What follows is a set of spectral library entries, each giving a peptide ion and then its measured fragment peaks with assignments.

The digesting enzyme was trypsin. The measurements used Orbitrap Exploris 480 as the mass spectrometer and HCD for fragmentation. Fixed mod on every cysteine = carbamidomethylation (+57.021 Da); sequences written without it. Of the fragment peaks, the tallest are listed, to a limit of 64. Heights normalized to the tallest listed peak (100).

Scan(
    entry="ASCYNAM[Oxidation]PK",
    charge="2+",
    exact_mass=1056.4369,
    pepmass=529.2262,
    peak_mz=[110.071, 115.086, 120.080, 129.102, 130.086, 131.081, 133.043, 136.076, 147.113, 158.094, 159.076, 169.096, 171.112, 173.091, 173.127, 175.119, 183.075, 183.112, 185.091, 185.127, 187.106, 199.106, 200.104, 200.138, 201.085, 201.123, 203.102, 213.087, 213.158, 218.150, 226.117, 227.174, 230.113, 231.097, 240.132, 244.165, 269.122, 271.139, 272.177, 287.136, 296.104, 301.094, 312.154, 315.203, 317.218, 355.194, 383.187, 400.218, 414.246, 430.228, 462.234, 511.272, 512.297, 513.301, 542.334, 564.803, 576.281, 614.330, 670.430, 675.331, 678.852, 739.335, 899.369, 928.503],
    ab=[27, 8, 7, 100, 17, 10, 26, 18, 50, 13, 12, 10, 9, 8, 7, 78, 8, 7, 12, 9, 8, 8, 16, 8, 7, 16, 29, 27, 7, 21, 11, 8, 25, 20, 7, 26, 11, 7, 7, 12, 8, 11, 28, 82, 21, 10, 14, 8, 22, 7, 7, 9, 8, 15, 8, 15, 13, 10, 7, 14, 9, 18, 7, 8],
    ion=["", "", "", "y(1)-H2O+", "y(1)-NH3+", "a(2)+", "immonium C(cam)", "immonium Y", "y(1)+", "", "b(2)+", "", "", "", "", "", "", "", "", "", "", "", "", "", "", "", "", "", "", "", "", "", "", "", "", "y(2)+", "", "", "", "", "", "b(3)-H2O+", "", "", "", "", "", "", "", "", "y(4)+", "", "", "", "", "", "y(5)+", "", "", "", "", "y(6)+", "y(7)+", ""]
)
Conf.: confident